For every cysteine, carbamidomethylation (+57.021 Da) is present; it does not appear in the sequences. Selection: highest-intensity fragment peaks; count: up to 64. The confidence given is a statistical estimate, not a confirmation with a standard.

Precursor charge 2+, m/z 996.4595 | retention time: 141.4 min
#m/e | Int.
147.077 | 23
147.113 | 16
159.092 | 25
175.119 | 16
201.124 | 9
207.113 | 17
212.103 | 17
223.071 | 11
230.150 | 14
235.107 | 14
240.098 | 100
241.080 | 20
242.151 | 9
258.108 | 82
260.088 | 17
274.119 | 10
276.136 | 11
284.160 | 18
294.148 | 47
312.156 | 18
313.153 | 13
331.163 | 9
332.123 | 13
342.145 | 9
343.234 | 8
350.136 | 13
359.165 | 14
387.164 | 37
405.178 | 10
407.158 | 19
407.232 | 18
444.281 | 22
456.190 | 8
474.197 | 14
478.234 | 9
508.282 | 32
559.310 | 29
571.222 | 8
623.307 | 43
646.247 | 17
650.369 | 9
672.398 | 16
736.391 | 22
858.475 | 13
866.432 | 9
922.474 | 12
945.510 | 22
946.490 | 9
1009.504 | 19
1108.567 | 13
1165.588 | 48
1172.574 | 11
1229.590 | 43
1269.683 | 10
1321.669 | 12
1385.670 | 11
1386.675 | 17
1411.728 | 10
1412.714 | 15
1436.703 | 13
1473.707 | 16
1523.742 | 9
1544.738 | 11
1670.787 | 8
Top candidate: EQFSDGVGYSWIDTLM[Oxidation]K
Estimated confidence: near certain
Could also be: -
Theoretical neutral mass: 1990.8982 Da | Error: +3.1 ppm | Matched intensity: 74%
Peaks accounted for: y1 at 147.113, y2 at 294.148, y3 at 407.232, y4 at 508.282, y5 at 623.307, y6 at 736.391, y7 at 922.474, y8 at 1009.504, y9 at 1172.574, y10 at 1229.590, y12 at 1385.670, b2 at 258.108, b3 at 405.178, y2-CH4SO at 230.150, y2-H2O at 276.136, y3-CH4SO at 343.234, y4-CH4SO at 444.281, y5-CH4SO at 559.310, y7-CH4SO at 858.475, y8-CH4SO at 945.510, y9-CH4SO at 1108.567, y10-CH4SO at 1165.588, y13-CH4SO at 1436.703, y14-CH4SO at 1523.742, b2-H2O at 240.098, b2-NH3 at 241.080, b3-H2O at 387.164, b4-H2O at 474.197, b6-H2O at 646.247, internal FS-CO at 207.113, internal FS at 235.107, internal SDG at 260.088, internal SW at 274.119, internal FSD-H2O at 332.123, internal FSD at 350.136, internal FSDG at 407.158, imm W at 159.092, y12 13C at 1386.675

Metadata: Species in the dataset: Caenorhabditis elegans and Homo sapiens. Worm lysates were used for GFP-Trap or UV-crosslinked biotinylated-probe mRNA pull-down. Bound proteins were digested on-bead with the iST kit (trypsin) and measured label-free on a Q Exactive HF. The proteins were cleaved with trypsin. Measured on Q Exactive HF (HCD).